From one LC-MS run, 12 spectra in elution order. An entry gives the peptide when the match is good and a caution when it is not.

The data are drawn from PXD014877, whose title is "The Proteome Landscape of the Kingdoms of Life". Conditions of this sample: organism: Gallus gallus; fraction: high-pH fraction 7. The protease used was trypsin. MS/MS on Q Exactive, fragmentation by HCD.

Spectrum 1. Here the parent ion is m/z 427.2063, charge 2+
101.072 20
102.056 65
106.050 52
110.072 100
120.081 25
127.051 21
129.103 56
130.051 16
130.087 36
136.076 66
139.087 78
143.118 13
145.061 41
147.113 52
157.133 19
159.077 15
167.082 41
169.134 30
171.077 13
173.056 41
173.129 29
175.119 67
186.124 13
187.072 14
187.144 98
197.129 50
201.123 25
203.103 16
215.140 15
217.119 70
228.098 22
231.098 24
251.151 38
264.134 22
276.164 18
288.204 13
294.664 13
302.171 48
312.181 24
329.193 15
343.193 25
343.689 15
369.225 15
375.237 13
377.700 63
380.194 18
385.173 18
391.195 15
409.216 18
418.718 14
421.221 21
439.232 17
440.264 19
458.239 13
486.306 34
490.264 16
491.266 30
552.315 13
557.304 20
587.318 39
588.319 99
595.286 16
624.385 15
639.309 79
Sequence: DGEIHPVS - moderate, 80%
Peak annotations:
imm. H	110.072
imm. E	102.056
y1	106.050
y3	302.171
a2	145.061
b2	173.056
y4-18	421.221
y4	439.232
y5	552.315

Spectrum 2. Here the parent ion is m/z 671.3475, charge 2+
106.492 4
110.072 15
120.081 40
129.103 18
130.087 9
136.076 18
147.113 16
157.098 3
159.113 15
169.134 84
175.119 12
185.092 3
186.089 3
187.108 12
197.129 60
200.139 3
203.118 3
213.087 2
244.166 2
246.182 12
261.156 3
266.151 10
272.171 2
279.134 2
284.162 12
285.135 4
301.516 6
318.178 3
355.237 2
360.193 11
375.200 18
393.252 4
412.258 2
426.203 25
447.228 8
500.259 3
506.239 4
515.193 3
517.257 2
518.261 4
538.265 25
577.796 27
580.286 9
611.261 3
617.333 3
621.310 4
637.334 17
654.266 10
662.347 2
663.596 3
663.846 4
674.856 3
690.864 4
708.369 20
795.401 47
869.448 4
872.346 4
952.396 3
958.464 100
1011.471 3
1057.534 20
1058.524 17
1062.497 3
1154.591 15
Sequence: VSPVYSAVYGGNK at M+1 - very high, 99%
Chemical formula: C61H93N15O19; Theoretical neutral mass: 1339.6772 Da
Peak annotations:
y9	958.464
int(PV-28)	169.134
int(PV)	197.129
y8	795.401
y11^2	577.796
y5	538.265
y7	708.369
y10	1057.534
y4	375.200
y1-18	129.103
imm. Y	136.076
y6	637.334
y1	147.113
a2	159.113
y11	1154.591
b2	187.108
b3	284.162
int(PVY)	360.193
b3-18	266.151
y1-17	130.087
int(SPVY)	447.228
y12^2	621.310
int(PVYSA)	518.261
int(SP)	185.092
y3	318.178
int(SP-28)	157.098
int(PVYSAV)	617.333
y2	261.156

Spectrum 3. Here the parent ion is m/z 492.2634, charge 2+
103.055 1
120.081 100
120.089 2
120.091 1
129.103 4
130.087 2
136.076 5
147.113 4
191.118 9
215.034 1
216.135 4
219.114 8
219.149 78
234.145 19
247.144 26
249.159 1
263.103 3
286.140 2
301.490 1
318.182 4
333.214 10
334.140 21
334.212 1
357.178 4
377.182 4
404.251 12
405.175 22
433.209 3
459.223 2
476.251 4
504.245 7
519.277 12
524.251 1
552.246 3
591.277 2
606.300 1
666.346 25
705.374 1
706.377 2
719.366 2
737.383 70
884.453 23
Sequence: VFAFDAVSK - very high, 99%
Chemical formula: C47H70N10O13; Theoretical neutral mass: 982.5124 Da
Peak annotations:
imm. F	120.081
a2	219.149
y7	737.383
b2	247.144
y6	666.346
y8	884.453
int(AFDA)	405.175
int(AFD)	334.140
y2	234.145
y4	404.251
y5	519.277
y3	333.214
int(FA-28)	191.118
int(FA)	219.114
b3	318.182
y2-18	216.135
y1	147.113
y1-18	129.103
int(FD)	263.103
int(FDAV)	433.209
int(DAV)	286.140
y7-18	719.366
y1-17	130.087

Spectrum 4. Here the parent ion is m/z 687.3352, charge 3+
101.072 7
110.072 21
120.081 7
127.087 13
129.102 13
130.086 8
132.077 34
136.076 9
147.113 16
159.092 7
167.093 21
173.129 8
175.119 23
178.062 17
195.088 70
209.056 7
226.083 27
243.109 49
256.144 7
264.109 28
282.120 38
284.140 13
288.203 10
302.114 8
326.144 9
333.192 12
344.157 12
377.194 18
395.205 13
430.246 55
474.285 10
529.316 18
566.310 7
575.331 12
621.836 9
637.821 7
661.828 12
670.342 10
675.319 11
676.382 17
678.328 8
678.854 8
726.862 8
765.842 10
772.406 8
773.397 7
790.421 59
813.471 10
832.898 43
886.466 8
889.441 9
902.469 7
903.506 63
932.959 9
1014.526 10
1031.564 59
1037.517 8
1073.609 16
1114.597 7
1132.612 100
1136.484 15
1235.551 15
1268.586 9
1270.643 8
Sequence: GHSLPDALC[Carbamidomethyl]AHQQDVPWK at M+1 - very high, 99%
Chemical formula: C90H135N27O27S; Theoretical neutral mass: 2057.9741 Da; Species: Gallus gallus
Peak annotations:
b2	195.088
y3	430.246
y14^2	832.898
b3	282.120
b3-18	264.109
a2	167.093
imm. H	110.072
y4	529.316
b4-18	377.194
y1	147.113
b4	395.205
y1-18	129.102
y2	333.192
b14^2	765.842
y16^2	932.959
y10	1268.586
y15^2	889.441
y6	772.406
y1-17	130.086
y8	1037.517
y12^2	726.862
b7	678.328
b8-18	773.397
imm. W	159.092
imm. Q	101.072

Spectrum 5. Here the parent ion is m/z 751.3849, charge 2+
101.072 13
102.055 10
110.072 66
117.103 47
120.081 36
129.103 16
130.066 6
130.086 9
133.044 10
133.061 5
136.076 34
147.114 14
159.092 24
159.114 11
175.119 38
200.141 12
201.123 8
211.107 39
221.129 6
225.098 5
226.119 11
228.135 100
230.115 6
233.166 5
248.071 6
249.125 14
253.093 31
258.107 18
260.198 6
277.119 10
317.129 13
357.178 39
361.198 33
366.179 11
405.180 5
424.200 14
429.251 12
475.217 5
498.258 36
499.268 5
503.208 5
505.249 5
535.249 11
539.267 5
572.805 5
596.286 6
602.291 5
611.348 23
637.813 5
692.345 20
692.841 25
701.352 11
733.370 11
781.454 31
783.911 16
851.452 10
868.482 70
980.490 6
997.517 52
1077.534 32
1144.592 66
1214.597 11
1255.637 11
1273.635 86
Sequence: VQEFESGLLHWR at M+1 - very high, 99%
Chemical formula: C69H101N19O19; Theoretical neutral mass: 1499.7521 Da; Species: Gallus gallus
Peak annotations:
b2	228.135
y10	1273.635
y7	868.482
imm. H	110.072
y9	1144.592
y8	997.517
b3	357.178
b2-17	211.107
y1	175.119
y3	498.258
imm. F	120.081
y2	361.198
y6	781.454
y11-17^2	692.841
imm. W	159.092
y4	611.348
y11-18^2	692.345
int(QE)	258.107
int(EF-28)	249.125
imm. Q	101.072
a2	200.141
y10-18	1255.637
y11^2	701.352
int(EF)	277.119
y7-17	851.452
imm. E	102.055
y8-17	980.490
int(QE-28)	230.115
y9^2	572.805
int(QEF)	405.180
y8^2	499.268

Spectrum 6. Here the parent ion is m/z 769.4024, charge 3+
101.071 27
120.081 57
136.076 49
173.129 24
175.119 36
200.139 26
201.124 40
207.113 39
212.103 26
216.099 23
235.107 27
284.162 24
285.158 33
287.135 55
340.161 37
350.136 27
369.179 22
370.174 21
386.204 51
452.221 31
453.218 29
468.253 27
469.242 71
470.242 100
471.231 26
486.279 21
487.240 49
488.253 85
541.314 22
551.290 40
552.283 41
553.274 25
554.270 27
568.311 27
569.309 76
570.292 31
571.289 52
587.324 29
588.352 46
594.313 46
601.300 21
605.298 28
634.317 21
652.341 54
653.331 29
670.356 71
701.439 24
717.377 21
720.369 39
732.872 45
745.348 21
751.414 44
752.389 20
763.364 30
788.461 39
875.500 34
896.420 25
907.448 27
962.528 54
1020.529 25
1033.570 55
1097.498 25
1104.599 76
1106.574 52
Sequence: FSEQLGTPQNVAASSSLTAQLR at M+1 - very high, 98%
Chemical formula: C98H161N29O35; Theoretical neutral mass: 2304.1710 Da; Species: Gallus gallus
Peak annotations:
y11	1104.599
imm. F	120.081
y10	1033.570
y9	962.528
y5	588.352
a2	207.113
y7	788.461
int(PQN)	340.161
y1	175.119
y8	875.500
int(NVA)	285.158
b7	763.364
b5	605.298
b2	235.107
imm. Q	101.071
y6	701.439
b7-18	745.348

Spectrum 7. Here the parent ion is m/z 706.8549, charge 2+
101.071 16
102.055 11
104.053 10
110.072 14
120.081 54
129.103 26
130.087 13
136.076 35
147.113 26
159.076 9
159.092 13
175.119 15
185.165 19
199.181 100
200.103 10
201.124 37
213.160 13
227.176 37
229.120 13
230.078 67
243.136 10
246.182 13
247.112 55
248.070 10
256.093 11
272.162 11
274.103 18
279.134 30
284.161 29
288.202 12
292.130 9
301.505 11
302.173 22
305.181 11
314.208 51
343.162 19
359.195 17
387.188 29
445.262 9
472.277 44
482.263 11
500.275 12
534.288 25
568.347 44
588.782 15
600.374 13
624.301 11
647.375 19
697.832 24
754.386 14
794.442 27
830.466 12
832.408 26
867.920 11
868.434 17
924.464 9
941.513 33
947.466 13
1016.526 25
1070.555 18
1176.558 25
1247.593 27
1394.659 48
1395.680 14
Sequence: NN[Deamidated]LEFFLTQTGK - moderate, 70% or N[Deamidated]NLEFFLTQTGK - very low, 30%
These differ only in where the modification sits.
Species: Gallus gallus
Peak annotations (best match):
b2	230.078
imm. F	120.081
y8	941.513
y7	794.442
y1-18	129.103
y1	147.113
y5	534.288
b3	343.162
y6	647.375
y9	1070.555
imm. Q	101.071
y1-17	130.087
y3	305.181
imm. E	102.055

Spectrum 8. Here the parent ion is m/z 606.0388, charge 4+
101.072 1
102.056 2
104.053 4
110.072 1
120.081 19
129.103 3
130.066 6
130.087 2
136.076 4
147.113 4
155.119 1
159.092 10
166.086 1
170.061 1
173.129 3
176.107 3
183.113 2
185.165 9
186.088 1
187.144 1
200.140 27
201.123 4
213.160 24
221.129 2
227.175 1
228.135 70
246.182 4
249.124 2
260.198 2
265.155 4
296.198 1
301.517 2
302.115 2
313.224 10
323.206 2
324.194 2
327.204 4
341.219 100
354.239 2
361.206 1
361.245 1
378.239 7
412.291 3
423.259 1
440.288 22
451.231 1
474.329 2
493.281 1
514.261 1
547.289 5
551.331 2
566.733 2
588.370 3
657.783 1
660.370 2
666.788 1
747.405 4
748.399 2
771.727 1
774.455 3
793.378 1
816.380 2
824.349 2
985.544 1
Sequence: FTDDDK[Carbamidomethyl]TDHLSWEWNLTIK - very low, 25% or FTDDDKTDH[Carbamidomethyl]LSWEWNLTIK - very low, 10%
These differ only in where the modification sits.
Peak annotations (best match):
imm. F	120.081
imm. W	159.092
y1	147.113
y1-18	129.103
y5	588.370
y6	774.455
a2	221.129
y1-17	130.087
y4	474.329
b9^2	566.733
imm. E	102.056
y2	260.198
b2	249.124
b13^2	824.349
y3	361.245
b11^2	666.788
b11-18^2	657.783
imm. H	110.072

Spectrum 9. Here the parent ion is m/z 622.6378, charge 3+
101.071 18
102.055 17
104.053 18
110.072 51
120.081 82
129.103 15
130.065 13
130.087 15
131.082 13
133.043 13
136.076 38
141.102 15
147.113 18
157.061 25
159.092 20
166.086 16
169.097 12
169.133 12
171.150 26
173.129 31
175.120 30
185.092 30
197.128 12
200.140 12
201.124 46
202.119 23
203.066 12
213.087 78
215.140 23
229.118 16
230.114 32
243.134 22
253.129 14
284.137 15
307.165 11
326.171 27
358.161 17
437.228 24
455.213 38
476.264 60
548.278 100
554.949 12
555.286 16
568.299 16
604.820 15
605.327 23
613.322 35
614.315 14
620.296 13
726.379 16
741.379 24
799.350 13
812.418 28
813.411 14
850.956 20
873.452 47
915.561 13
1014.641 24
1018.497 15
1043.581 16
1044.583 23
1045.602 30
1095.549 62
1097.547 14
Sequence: SDPDLEIPWAQHPFGR at M+1 - very high, 99%
Chemical formula: C85H121N23O25; Theoretical neutral mass: 1863.8904 Da; Species: Gallus gallus
Peak annotations:
y9^2	548.278
imm. F	120.081
y9	1095.549
y4	476.264
imm. H	110.072
int(PDLE)	455.213
y5	613.322
y1	175.120
y7	812.418
int(PDL)	326.171
y6	741.379
y10^2 M+1	605.327
imm. W	159.092
imm. Q	101.071
int(DLE)	358.161
imm. E	102.055
int(PDLEI)	568.299
y14^3 M+1	555.286
y10^2	604.820
int(PWAQH)	620.296
y14^3	554.949
b2	203.066
y5^2	307.165

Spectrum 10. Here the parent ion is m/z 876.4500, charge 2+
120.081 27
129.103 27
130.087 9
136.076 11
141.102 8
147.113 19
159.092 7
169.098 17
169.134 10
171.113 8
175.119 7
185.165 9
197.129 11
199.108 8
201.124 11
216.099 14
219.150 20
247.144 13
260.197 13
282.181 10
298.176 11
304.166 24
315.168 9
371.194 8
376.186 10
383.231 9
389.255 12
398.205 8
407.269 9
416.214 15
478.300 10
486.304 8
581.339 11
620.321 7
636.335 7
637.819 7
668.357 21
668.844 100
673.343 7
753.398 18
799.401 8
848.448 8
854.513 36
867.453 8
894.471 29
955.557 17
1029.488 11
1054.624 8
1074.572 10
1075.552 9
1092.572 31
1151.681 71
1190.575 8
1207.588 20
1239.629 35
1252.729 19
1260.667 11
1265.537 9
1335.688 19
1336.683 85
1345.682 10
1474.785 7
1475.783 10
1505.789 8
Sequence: LSNTPPLTEYFLNDK - very high, 99%
Chemical formula: C80H122N18O26; Theoretical neutral mass: 1750.8778 Da; Cleavage: one end was not made by the enzyme
Peak annotations:
y11^2	668.844
y11	1336.683
y10	1239.629
imm. F	120.081
y1-18	129.103
y1	147.113
b4	416.214
b2	201.124
imm. Y	136.076
y8	1029.488
y3	376.186
y1-17	130.087
b3	315.168
b4-18	398.205
y6	799.401
y10^2	620.321
y5	636.335

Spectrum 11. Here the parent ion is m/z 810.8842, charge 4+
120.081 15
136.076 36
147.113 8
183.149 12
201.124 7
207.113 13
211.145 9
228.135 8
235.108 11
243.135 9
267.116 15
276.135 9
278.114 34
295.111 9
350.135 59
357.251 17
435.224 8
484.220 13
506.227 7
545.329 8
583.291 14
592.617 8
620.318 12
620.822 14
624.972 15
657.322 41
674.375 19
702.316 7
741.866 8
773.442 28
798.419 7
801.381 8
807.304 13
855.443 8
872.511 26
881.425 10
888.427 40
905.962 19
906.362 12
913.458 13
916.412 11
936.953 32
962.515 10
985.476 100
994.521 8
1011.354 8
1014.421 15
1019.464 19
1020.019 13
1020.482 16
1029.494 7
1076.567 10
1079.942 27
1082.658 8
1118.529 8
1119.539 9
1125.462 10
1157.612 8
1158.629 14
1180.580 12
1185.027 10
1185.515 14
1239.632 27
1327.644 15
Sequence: PGVFYGQC[Carbamidomethyl]SEIC[Carbamidomethyl]GANHSYMPIVVESTPLK - high, 90%
Chemical formula: C143H218N36O44S3; Theoretical neutral mass: 3239.5090 Da
Peak annotations:
imm. Y	136.076
y7	773.442
b19^2	1079.942
y8	872.511
y6	674.375
y3	357.251
imm. F	120.081
b18^2	1014.421
y17-17^2	913.458
b10	1125.462
b21^2	1185.027
y5	545.329
y1	147.113
y10	1082.658
y27^3	1029.494

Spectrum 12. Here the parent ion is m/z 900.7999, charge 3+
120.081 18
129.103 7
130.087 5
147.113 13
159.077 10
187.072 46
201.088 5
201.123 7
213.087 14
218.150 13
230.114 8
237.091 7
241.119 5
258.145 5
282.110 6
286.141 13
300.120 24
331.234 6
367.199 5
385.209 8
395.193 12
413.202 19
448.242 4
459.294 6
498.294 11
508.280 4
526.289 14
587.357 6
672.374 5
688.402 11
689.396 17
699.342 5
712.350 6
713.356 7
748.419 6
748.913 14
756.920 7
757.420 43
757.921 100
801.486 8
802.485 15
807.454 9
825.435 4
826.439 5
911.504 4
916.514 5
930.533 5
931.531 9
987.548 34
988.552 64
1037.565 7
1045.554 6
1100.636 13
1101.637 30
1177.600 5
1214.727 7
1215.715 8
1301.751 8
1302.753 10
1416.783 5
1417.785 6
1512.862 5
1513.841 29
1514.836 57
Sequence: APLGAELSVAAGVAEGQMENILQEATK at M+3 - low, 60%
Peak annotations:
y1	147.113
y1-18	129.103
b12	1037.565
y9	1045.554
y1-17	130.087
y8	916.514
y4	448.242